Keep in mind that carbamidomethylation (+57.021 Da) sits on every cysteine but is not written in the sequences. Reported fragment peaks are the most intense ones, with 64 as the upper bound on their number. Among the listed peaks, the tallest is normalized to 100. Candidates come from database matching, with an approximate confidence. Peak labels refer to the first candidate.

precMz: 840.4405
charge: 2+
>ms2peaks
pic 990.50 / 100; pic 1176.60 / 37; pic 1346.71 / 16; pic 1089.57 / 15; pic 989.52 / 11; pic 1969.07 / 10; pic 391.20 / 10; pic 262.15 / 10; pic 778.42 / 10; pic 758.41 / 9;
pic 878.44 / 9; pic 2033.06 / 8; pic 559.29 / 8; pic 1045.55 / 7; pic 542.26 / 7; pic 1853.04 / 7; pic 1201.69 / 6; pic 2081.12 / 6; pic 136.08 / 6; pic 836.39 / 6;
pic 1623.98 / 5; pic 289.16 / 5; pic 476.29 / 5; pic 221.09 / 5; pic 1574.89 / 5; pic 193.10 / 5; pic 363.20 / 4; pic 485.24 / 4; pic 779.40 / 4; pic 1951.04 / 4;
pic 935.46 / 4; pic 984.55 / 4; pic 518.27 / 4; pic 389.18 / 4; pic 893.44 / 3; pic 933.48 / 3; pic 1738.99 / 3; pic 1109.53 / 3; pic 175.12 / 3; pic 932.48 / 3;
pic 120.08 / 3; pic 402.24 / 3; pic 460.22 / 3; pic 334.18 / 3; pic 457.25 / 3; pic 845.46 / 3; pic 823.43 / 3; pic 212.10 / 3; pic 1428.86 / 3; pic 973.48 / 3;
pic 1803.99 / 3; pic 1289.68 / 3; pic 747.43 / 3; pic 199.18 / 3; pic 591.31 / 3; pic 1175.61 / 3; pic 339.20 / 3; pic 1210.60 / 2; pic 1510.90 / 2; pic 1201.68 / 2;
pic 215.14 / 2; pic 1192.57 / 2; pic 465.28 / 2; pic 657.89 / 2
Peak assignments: 175.12 [y1] | 518.27 [y4] | 778.42 [y6] | 893.44 [y7] | 990.50 [y8] | 1089.57 [y9] | 1176.60 [y10] | 1289.68 [y11] | 1346.71 [y12] | 221.09 [b2] | 334.18 [b3] | 391.20 [b4] | 591.31 [b6] | 973.48 [y8-NH3] | 193.10 [a2] | 363.20 [a4] | 120.08 [Imm-F] | 136.08 [Imm-Y]
Proposed sequence: GYIGLSVPN(deam)FIQTNR (98%)
Mods: deamidation on N9 | Calculated mass: 1678.8679 Da | Explained intensity: 52% | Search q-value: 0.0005 | From protein: Type IX secretion system membrane protein PorP/SprF (Fjoh_3951, A5FCV6) | Protein's organism: Flavobacterium johnsoniae | Precursor neutral mass: 1678.866 Da | Order not shown by the fragments: G1-Y2, F10-I11, Q12-N14

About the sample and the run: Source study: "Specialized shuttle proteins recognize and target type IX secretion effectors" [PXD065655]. The sample originates from Flavobacterium johnsoniae. Sample conditions: strain: CJ1827 (streptomycin-resistant derivative of ATCC 17061); material: cell lysate; medium: Casitone Yeast Extract (CYE); extract: anti-GFP co-immunoprecipitation after DSSO cross-linking. Digestion enzyme: trypsin. Instrument for these spectra: Q Exactive Plus. Fragment m/z values are singly charged equivalents where a charge could be assigned, and as recorded otherwise.